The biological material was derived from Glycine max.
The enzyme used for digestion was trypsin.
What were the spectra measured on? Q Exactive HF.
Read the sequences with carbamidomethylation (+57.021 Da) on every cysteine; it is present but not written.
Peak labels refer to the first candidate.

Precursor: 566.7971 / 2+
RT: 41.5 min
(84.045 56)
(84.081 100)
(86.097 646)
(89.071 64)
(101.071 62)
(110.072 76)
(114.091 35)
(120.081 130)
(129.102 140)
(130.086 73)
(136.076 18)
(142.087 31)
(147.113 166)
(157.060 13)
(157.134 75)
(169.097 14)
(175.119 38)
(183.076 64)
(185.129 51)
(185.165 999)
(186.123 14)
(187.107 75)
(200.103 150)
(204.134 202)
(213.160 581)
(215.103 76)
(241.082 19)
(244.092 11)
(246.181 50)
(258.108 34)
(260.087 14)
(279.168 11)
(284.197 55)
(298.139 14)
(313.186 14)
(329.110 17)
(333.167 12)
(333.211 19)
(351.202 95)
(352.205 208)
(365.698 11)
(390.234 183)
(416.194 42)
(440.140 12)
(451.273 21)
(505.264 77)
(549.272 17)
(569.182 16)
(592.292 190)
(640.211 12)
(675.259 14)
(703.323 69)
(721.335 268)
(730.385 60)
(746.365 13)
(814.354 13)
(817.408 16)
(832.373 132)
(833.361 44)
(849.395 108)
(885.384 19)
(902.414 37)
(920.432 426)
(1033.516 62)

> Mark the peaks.
147.113: y1 +K
246.181: y2 +V
333.211: y3 +S
390.234: y4 +G
505.264: y5 +D
592.292: y6 +S
721.335: y7 +E
849.395: y8 +Q
920.432: y9 +A
1033.516: y10 +L
213.160: b2 +VL
284.197: b3 +A
129.102: y1-H2O
130.086: y1-NH3
703.323: y7-H2O
832.373: y8-NH3
416.194: y8-H2O^2
902.414: y9-H2O
185.165: a2
157.134: internal-LA-CO
169.097: internal-SV-H2O
185.129: internal-LA
187.107: internal-SV
200.103: internal-AQ
258.108: internal-QE
260.087: internal-SDG
313.186: internal-LAQ
84.045: imm. E-H2O
84.081: imm. K-NH3
86.097: imm. L/I
101.071: imm. Q

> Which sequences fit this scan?
VLAQESDGSVK - almost certain, 99%

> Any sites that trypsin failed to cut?
Count: 0.

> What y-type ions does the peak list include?
y1, y2, y3, y4, y5, y6, y7, y8, y9 and y10.

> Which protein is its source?
FAS1 domain-containing protein (LOC100818575, I1NAW5), residues 370 to 380 (shared; other genes: 1).

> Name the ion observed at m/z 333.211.
m/z 333.211 = y3; the last 3 residues (SVK), charge 1+.